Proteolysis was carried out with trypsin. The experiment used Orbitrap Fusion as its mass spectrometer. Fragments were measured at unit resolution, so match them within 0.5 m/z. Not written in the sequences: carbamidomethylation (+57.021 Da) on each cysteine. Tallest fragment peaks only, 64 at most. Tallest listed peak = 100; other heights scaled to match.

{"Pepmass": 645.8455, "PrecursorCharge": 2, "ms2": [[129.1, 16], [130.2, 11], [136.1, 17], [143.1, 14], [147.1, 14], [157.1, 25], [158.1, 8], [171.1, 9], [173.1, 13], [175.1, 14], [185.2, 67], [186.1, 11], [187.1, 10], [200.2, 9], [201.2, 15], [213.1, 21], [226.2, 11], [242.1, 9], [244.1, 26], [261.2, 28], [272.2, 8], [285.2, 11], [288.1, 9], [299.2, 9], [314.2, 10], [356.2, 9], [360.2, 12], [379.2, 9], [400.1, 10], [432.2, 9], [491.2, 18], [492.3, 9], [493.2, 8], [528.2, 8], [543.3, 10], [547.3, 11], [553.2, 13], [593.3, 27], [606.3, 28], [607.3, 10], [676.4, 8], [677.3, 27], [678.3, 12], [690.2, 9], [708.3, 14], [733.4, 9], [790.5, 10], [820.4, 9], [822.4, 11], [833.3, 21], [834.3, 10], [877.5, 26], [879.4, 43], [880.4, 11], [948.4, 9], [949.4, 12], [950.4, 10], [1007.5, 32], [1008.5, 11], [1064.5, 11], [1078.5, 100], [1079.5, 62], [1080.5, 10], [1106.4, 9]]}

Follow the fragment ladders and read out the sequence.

A neutral mass of 1289.676 Da follows from the precursor at m/z 645.8455 with charge 2+.

The y ions, taken from the C-terminus, build up from water plus a proton (19.018):
y1 175.1: +156.1 = R
y3 379.2: +204.1 = a gap that may be F + G, or G + M(+15.99) (this step gives no order)
y4 492.3: +113.1 = L/I
y5 593.3: +101.0 = T
y6 708.3: +115.0 = D
y7 822.4: +114.1 = N
y8 879.4: +57.0 = G
y9 950.4: +71.0 = A
y10 1007.5: +57.1 = G
y11 1078.5: +71.0 = A
Final y -> MH+: 212.2 = a gap that may be D + P, or L/I + V (this step gives no order)

These singly charged ions give only part of the sequence: [212.2 Da]AGAGNDTL[204.1 Da]R. Any L could be I.

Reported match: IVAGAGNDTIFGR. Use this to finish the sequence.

- IV: calculated 212.152, observed 212.2
- FG: calculated 204.090, observed 204.1
The peptide's calculated mass is 1289.673 Da.

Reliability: 99%
Fragment assignments: y1 (175.1), y3 (379.2), y4 (492.3), y5 (593.3), y6 (708.3), y7 (822.4), y8 (879.4), y9 (950.4), y10 (1007.5), y11 (1078.5), b2 (213.1), y1-H2O (157.1), a2 (185.2), y8 isotope (880.4), y10 isotope (1008.5), y11 isotope (1079.5)